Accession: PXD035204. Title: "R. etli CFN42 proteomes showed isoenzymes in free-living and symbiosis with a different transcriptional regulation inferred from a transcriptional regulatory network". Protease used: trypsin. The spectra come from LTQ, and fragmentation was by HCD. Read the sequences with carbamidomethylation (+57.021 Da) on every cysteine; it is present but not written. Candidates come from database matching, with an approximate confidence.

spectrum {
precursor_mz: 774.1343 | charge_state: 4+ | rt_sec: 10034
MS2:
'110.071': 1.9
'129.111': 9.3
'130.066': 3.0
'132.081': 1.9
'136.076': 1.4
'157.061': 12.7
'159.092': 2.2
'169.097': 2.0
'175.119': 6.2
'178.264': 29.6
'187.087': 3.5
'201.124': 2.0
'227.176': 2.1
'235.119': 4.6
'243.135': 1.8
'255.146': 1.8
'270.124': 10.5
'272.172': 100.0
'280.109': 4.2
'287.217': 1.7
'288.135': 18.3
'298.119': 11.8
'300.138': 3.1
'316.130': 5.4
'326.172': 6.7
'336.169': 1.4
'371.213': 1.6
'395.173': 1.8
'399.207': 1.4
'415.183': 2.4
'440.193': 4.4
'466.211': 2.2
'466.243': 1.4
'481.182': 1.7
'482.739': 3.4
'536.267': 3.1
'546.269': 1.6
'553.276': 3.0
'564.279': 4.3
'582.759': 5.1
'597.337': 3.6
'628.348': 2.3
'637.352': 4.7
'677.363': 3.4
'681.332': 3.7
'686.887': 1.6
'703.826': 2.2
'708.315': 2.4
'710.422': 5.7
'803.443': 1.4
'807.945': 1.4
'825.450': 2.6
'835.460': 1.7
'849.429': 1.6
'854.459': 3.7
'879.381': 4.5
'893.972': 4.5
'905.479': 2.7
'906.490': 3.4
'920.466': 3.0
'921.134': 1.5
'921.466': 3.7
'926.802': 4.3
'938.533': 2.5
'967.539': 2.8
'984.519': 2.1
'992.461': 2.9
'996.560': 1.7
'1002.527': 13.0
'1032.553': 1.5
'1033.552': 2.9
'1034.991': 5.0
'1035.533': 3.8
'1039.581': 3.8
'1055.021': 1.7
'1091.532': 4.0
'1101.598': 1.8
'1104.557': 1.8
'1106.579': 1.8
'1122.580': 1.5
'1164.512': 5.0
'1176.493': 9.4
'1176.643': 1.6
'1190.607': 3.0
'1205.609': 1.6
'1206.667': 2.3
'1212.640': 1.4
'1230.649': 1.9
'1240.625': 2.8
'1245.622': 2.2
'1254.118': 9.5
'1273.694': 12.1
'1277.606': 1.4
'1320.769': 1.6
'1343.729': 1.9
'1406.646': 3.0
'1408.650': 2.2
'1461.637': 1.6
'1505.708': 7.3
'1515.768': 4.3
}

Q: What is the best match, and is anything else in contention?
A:
1) EWPAMVHGDNGLGDIEVPHTIDLPLDPR (prob. 99%)

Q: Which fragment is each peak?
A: 175.119 -> y1, 272.172 -> y2, 597.337 -> y5, 710.422 -> y6, 825.450 -> y7, 938.533 -> y8, 1039.581 -> y9, 1176.643 -> y10, 1273.694 -> y11, 637.352 -> y11++, 686.887 -> y12++, 807.945 -> y14++, 893.972 -> y16++, 1190.607 -> y22++, 926.802 -> y26+++, 316.130 -> b2, 255.146 -> y2-NH3, 628.348 -> y11-H2O++, 298.119 -> b2-H2O, 395.173 -> b3-H2O, 466.211 -> b4-H2O, 1176.493 -> b11-H2O, 1461.637 -> b14-H2O, 288.135 -> a2, 169.097 -> internal PA, 235.119 -> internal PH, 243.135 -> internal IE, 300.138 -> internal PAM, 326.172 -> internal EVP, 336.169 -> internal PHT, 399.207 -> internal PAMV, 415.183 -> internal GDIE, 536.267 -> internal PAMVH, 564.279 -> internal PHTID, 677.363 -> internal PHTIDL, 110.071 -> immonium H, 159.092 -> immonium W

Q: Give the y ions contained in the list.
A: y1, y2, y5, y6, y7, y8, y9, y10, y11, y12, y14, y16, y22 and y26.

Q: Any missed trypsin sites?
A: No, none.